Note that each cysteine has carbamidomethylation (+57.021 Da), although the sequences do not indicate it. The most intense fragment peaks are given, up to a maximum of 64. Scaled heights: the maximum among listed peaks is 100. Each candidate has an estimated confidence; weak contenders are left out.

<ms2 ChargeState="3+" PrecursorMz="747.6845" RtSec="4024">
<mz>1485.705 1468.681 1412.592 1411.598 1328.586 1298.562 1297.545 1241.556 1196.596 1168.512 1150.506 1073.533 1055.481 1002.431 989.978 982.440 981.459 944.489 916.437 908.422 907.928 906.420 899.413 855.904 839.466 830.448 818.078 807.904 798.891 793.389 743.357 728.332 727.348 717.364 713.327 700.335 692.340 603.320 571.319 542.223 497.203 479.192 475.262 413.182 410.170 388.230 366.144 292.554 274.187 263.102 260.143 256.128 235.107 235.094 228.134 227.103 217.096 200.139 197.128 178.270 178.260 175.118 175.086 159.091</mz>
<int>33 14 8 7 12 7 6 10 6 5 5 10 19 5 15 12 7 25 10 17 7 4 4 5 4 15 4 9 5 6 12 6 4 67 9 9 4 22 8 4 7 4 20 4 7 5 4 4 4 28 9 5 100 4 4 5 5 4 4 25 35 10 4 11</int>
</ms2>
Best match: DFFSMKPEWENLNQSNVR
Probability correct: 0.99
Alternatives: none found
PTMs: none
Formula: C99H145N27O31S
Precursor error: -0.2 ppm
Cleavages seen: 14 of 17
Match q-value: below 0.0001
Precursor neutral mass: 2240.032 Da
Order not shown by the fragments: D1-F2, M5-K6, P7-E8
Peak identities: 159.091 (immonium W) | 175.118 (y1) | 200.139 (int. NL-CO) | 227.103 (int. PE) | 228.134 (int. NL) | 235.107 (a2) | 260.143 (int. MK) | 263.102 (b2) | 274.187 (y2) | 388.230 (y3) | 410.170 (b3) | 413.182 (int. PEW) | 475.262 (y4) | 479.192 (b4-H2O) | 497.203 (b4) | 542.223 (int. PEWE) | 603.320 (y5) | 700.335 (y6-NH3) | 717.364 (y6) | 743.357 (y12++) | 798.891 (y13-NH3++) | 830.448 (y7) | 907.928 (y15-NH3++) | 916.437 (y15++) | 944.489 (y8) | 981.459 (y16-NH3++) | 982.440 (b8) | 989.978 (y16++) | 1073.533 (y9) | 1150.506 (b9-H2O) | 1168.512 (b9) | 1297.545 (b10) | 1411.598 (b11) | 1412.592 (b11 isotope) | 1468.681 (y12-NH3) | 1485.705 (y12)

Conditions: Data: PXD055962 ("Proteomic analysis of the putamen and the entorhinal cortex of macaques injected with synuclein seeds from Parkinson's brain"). Experimental condition: organism: Papio (baboon). Cleavage enzyme: trypsin. Peptides were fragmented with HCD and the spectra were recorded on Orbitrap Fusion Lumos.